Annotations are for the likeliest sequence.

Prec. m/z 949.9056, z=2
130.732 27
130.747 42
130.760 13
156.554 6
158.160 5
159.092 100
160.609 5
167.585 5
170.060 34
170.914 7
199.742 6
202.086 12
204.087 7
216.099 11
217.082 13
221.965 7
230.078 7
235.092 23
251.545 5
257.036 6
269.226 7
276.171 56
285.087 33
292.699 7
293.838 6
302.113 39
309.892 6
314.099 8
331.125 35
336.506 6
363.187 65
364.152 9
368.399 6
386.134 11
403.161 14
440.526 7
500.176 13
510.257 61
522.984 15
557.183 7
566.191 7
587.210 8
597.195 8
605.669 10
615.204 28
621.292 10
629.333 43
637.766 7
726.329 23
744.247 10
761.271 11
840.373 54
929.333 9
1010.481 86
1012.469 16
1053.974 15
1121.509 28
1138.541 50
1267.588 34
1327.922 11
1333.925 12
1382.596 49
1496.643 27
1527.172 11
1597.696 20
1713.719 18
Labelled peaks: 235.092 y2, 363.187 y3, 510.257 y4, 726.329 y6, 840.373 y7, 1010.481 y9, 1138.541 y10, 1267.588 y11, 1382.596 y12, 1496.643 y13, 1597.696 y14, 302.113 b2, 403.161 b3, 761.271 b6, 217.082 y2-H2O, 621.292 y5-H2O, 1121.509 y10-NH3, 500.176 b4-NH3, 615.204 b5-NH3, 744.247 b6-NH3, 929.333 b8-NH3, 216.099 TN internal, 230.078 ND internal, 276.171 FK internal, 331.125 DTN internal, 364.152 SEF internal, 159.092 Imm-W
Best match: WDTNDEQGLNSEFKSE, secure, 99%
Modified residues: none; Error: +0.0 ppm; Intensity explained: 65%; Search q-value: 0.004; Precursor neutral mass: 1897.797 Da; Order not shown by the fragments: W1-D2, G8-L9, S11-E12, S15-E16

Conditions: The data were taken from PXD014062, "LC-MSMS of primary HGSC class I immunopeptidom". Species sampled: Homo sapiens. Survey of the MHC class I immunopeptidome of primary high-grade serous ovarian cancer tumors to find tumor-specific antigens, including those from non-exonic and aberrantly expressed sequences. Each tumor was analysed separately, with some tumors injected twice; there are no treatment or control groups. Recorded for this sample: material: ovarian tumor tissue; clinical group: high-grade serous ovarian carcinoma; extract: MHC class I immunoprecipitated peptides (W6/32). Enzyme: none (no digestion step). What were the spectra measured on? Q Exactive HF.